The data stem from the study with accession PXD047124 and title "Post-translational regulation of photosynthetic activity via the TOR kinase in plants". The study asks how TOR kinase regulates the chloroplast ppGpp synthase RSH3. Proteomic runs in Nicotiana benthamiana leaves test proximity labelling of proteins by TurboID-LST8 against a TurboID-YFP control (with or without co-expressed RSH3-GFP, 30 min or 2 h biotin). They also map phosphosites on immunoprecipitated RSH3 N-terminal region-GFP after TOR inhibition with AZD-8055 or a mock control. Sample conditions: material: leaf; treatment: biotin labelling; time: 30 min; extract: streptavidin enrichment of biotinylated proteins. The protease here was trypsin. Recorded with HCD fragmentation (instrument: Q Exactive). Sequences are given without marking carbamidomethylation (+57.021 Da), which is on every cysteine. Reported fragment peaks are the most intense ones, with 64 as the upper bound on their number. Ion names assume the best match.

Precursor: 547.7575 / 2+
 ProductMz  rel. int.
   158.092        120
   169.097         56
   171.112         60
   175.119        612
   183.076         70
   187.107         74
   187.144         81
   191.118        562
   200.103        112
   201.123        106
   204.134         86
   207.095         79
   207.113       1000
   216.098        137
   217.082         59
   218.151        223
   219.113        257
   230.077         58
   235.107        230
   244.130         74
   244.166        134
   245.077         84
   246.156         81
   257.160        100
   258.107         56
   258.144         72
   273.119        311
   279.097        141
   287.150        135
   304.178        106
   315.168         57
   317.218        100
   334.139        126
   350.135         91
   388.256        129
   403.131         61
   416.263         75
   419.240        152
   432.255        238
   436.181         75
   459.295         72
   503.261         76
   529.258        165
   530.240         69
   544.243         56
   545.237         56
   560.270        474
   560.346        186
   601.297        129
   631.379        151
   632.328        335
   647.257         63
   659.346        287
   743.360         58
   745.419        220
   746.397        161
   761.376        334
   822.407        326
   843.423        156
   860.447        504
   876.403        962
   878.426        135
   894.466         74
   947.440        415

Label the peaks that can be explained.
175.119 = y1+ +R; 416.263 = y3+ +QL; 632.328 = y5+ +SE; 761.376 = y6+ +E; 876.403 = y7+ +D; 947.440 = y8+ +A; 219.113 = b2+ +FA; 334.139 = b3+ +D; 158.092 = y1-NH3+; 743.360 = y6-H2O+; 191.118 = a2+

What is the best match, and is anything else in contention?
FADESEQLR
How sure: high

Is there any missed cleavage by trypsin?
No missed sites.

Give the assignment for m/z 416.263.
The annotation at m/z 416.263 is y3+, which stands for the last 3 residues (QLR), charge 1+.